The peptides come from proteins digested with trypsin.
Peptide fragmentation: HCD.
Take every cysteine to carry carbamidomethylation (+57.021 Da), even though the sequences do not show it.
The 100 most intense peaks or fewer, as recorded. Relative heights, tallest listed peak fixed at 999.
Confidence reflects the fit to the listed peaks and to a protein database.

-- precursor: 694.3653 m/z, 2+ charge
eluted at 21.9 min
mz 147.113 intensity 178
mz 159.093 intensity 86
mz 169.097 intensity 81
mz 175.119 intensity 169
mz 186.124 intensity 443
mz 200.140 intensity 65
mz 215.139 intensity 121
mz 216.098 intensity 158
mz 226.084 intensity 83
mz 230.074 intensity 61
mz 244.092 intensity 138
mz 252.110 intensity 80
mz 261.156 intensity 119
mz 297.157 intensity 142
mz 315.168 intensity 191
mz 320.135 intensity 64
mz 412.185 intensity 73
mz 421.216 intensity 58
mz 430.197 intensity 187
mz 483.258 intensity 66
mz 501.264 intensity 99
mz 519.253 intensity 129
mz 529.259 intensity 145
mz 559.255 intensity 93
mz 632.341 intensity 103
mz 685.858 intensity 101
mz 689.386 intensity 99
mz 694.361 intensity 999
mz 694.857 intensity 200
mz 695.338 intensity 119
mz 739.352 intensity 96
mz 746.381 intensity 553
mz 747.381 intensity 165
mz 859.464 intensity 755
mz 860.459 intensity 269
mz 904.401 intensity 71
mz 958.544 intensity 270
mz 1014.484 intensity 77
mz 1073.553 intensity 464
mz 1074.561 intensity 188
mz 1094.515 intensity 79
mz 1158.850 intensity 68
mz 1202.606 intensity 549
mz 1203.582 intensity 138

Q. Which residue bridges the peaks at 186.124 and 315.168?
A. Peak-to-peak difference 129.044; matches glutamate (E), residue mass 129.043.

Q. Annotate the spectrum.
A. 175.12 -> y1 | 519.25 -> y4 | 632.34 -> y5 | 746.38 -> y6 | 859.46 -> y7 | 958.54 -> y8 | 1073.55 -> y9 | 1202.61 -> y10 | 186.12 -> b2 | 315.17 -> b3 | 430.20 -> b4 | 529.26 -> b5 | 169.10 -> b2-NH3 | 297.16 -> b3-H2O | 412.19 -> b4-H2O | 739.35 -> b7-NH3 | 501.26 -> a5 | 685.86 -> precursor-NH3++ | 694.36 -> precursor++ | 215.14 -> int(LT) | 216.10 -> int(TN) | 226.08 -> int(NE-H2O) | 244.09 -> int(NE) | 694.86 -> precursor++ iso1 | 747.38 -> y6 iso1 | 1074.56 -> y9 iso1

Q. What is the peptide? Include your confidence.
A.
#1 GKEDVINLTNER: 99%

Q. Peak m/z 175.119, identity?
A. You are looking at y1 at m/z 175.119, which corresponds to the last residue (R), charge 1+.

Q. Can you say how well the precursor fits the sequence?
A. +4.1 ppm, based on a calculated m/z of 694.3624.

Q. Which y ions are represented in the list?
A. y1, y4, y5, y6, y7, y8, y9 and y10.

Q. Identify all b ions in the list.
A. b2, b3, b4 and b5.